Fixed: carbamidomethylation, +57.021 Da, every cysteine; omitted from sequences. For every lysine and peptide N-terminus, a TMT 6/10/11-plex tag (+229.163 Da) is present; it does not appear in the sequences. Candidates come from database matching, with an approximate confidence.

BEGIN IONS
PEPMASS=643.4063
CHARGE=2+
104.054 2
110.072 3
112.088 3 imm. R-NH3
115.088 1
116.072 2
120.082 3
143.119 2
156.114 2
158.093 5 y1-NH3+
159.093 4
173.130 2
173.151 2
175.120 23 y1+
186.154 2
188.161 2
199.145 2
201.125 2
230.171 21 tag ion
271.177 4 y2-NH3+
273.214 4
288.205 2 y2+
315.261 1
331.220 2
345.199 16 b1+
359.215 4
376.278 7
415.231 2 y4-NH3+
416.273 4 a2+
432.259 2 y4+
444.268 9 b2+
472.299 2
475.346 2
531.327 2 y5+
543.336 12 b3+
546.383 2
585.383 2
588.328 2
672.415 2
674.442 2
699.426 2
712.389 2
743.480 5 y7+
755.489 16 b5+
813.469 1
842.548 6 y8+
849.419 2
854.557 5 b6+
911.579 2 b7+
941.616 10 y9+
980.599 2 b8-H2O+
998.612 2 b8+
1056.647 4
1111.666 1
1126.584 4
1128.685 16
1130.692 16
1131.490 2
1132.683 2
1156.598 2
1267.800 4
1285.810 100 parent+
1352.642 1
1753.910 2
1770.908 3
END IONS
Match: DVVVLVGSLR
P(correct): 99%
Modified residues: only the fixed ones | Theoretical neutral mass: 1284.7968 Da | Share of listed intensity explained: 67% | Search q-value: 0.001 | Measured neutral mass: 1284.798 Da

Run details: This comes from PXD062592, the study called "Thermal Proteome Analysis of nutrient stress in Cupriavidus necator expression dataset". The material is from Cupriavidus necator H16. Sample details: strain: H16; material: cells. The protein sample was treated with trypsin for digestion. The experiment used Q Exactive as its mass spectrometer. Processing: isotope clusters collapsed and converted to charge 1; other peaks left as measured.